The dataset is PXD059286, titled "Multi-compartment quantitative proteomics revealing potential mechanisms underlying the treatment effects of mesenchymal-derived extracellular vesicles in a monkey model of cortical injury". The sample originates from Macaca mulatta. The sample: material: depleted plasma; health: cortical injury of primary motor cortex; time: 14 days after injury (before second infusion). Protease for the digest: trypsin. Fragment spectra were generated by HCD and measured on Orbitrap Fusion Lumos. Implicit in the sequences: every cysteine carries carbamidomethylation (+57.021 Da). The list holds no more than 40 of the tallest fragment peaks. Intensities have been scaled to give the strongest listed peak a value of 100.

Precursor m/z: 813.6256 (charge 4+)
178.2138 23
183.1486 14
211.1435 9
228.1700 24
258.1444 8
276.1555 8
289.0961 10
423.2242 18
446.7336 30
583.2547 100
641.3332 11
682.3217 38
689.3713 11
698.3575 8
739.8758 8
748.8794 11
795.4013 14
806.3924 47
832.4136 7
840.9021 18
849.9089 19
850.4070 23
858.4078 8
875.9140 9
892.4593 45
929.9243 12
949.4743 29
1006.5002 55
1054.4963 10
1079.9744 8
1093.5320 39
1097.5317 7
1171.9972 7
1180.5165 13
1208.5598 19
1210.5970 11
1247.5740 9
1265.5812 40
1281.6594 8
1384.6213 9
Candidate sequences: {"VKTTELCAGHLAGGTDSCQGDSGGPLVCFEK": 0.99}
Bond coverage: 19 of 30
Interpreted peaks: 583.25 y4; 1006.50 y9; 806.39 b16(2+); 892.46 y7; 1265.58 y12; 1093.53 y10; 682.32 y5; 446.73 y7(2+); 949.47 y8; 228.17 b2; 850.41 b17(2+) 13C; 849.91 b17(2+); 1208.56 y11; 840.90 b17-H2O(2+); 423.22 y3; 795.40 y6; 1180.52 b24(2+); 929.92 b18(2+); 641.33 b12(2+); 748.88 b15(2+); 289.10 int CQ; 1247.57 y12-H2O; 211.14 b2-NH3; 258.14 y2-H2O; 1281.66 b12; 276.16 y2; 739.88 b15-H2O(2+); 698.36 b14(2+); 1079.97 b21(2+); 1097.53 b10; 1172.00 b24-NH3(2+)